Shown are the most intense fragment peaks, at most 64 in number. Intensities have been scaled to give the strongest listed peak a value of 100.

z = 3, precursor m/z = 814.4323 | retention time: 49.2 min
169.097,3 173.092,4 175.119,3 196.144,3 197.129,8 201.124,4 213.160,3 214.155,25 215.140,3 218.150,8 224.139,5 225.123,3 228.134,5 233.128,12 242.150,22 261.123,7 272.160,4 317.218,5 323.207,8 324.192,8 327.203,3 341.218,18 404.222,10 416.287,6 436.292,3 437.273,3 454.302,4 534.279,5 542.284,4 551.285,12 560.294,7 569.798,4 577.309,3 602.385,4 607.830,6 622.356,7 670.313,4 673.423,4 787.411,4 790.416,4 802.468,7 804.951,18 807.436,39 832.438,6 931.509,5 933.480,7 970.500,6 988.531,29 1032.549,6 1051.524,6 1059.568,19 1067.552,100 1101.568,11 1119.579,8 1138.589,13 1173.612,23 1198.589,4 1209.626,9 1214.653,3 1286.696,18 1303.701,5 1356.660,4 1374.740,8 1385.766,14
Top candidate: EINPHTIQVSLAAPYPGTTLYR
ID confidence: 90%
Modified residues: none | Precursor mass error: +0.0 ppm | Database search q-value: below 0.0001 | Organism: Cupriavidus necator | Measured neutral mass: 2440.275 Da | Order taken from the database: E1-Q8, P16-Y21
Peak identities:
169.097,3 [internal AP] 173.092,4 [none] 175.119,3 [y1] 196.144,3 [none] 197.129,8 [none] 201.124,4 [internal SL] 213.160,3 [none] 214.155,25 [none] 215.140,3 [a2] 218.150,8 [none] 224.139,5 [none] 225.123,3 [b2-H2O] 228.134,5 [internal IN] 233.128,12 [internal PY-CO] 242.150,22 [none] 261.123,7 [internal PY] 272.160,4 [internal SLA] 317.218,5 [none] 323.207,8 [none] 324.192,8 [none] 327.203,3 [none] 341.218,18 [none] 404.222,10 [y7++] 416.287,6 [none] 436.292,3 [none] 437.273,3 [none] 454.302,4 [none] 534.279,5 [y9++] 542.284,4 [none] 551.285,12 [b10-H2O++] 560.294,7 [b10++] 569.798,4 [y10++] 577.309,3 [internal PHTIQ] 602.385,4 [none] 607.830,6 [b11-H2O++] 622.356,7 [none] 670.313,4 [none] 673.423,4 [none] 787.411,4 [b7-H2O] 790.416,4 [y7-NH3] 802.468,7 [none] 804.951,18 [none] 807.436,39 [y7] 832.438,6 [none] 931.509,5 [none] 933.480,7 [b8] 970.500,6 [y8] 988.531,29 [none] 1032.549,6 [b9] 1051.524,6 [none] 1059.568,19 [none] 1067.552,100 [y9] 1101.568,11 [b10-H2O] 1119.579,8 [b10] 1138.589,13 [y10] 1173.612,23 [none] 1198.589,4 [none] 1209.626,9 [y11] 1214.653,3 [b11-H2O] 1286.696,18 [none] 1303.701,5 [b12] 1356.660,4 [none] 1374.740,8 [b13] 1385.766,14 [none]
Further peaks fit a co-eluting peptide: QIVLNAGEEASVVVAK/2 at m/z 813.96, with y2 (218.150), b2 (242.150), y3 (317.218), b3 (341.218), y4 (416.287), b4 (454.302), y6 (602.385), y7 (673.423), y8 (802.468), y9 (931.509), y10 (988.531), y11 (1059.568), y12 (1173.612), y13 (1286.696), y14 (1385.766)

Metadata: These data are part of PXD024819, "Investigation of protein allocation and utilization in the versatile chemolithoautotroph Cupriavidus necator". The sample was sourced from Cupriavidus necator H16. Sample conditions: strain: H16 (DSM 428); genome: GCA_000009285.2; material: whole cells; setting: chemostat steady state; medium: minimal medium, ammonium limitation (fructose carbon source); dilution rate: 0.20 per hour. The enzyme used for digestion was trypsin. Recorded with HCD fragmentation (instrument: Q Exactive HF).